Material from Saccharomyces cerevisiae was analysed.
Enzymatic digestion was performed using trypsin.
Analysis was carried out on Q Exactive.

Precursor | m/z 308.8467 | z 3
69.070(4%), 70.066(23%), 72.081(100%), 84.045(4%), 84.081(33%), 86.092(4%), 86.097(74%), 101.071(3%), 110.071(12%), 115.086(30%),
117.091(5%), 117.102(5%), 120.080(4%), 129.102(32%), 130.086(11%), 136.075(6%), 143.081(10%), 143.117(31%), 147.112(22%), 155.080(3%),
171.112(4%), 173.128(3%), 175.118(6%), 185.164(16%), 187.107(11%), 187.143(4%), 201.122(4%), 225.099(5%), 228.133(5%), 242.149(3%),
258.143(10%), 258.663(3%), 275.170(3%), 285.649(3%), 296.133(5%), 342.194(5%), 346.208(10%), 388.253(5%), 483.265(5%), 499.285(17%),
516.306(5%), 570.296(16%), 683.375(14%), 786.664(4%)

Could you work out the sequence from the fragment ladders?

Precursor m/z 308.8467 at 3+ works out to 923.518 Da neutral mass.

y ladder from the C-terminus, baseline water + proton = 19.018:
y1 147.112: +128.094 = K
y2 275.170: +128.058 = Q
y3 346.208: +71.038 = A
y4 483.265: +137.057 = H
y5 570.296: +87.031 = S
y6 683.375: +113.079 = L/I
MH+ exceeds the last y ion by 241.15, corresponding to perhaps L/I + Q (order unknown)

b ions, from the N-terminus, starting at a proton (1.007):
b2 143.081: +142.074 = perhaps A + A
b3 242.149: +99.068 = V

The steps fix [142.074 Da]VLSHAQK, where a mass stands for residues that they leave open. Any L could be I.

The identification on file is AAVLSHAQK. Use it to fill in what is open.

142.074 Da is AA, whose residues add up to 142.074.
Total: 923.519 Da calculated, 923.518 Da from the precursor.

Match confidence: 0.99
What each peak is:
| m/z | ion |
|---|---|
| 72.081 | imm(V) |
| 86.097 | imm(L/I) |
| 84.081 | imm(K-NH3) |
| 129.102 | y1-H2O |
| 143.117 | internal AV-CO |
| 115.086 | a2 |
| 147.112 | y1 |
| 570.296 | y5 |
| 683.375 | y6 |
| 110.071 | imm(H) |
| 130.086 | y1-NH3 |
| 258.143 | y2-NH3 |
| 143.081 | b2 |
| 346.208 | y3 |
| 483.265 | y4 |
| 342.194 | y6(2+) |
| 225.099 | internal SH |
| 296.133 | internal SHA |
| 84.045 | imm(Q-NH3) |
| 171.112 | internal AV |
| 201.122 | internal LS |
| 285.649 | y5(2+) |
| 173.128 | internal LS-CO |
| 275.170 | y2 |
| 101.071 | imm(Q) |
| 242.149 | b3 |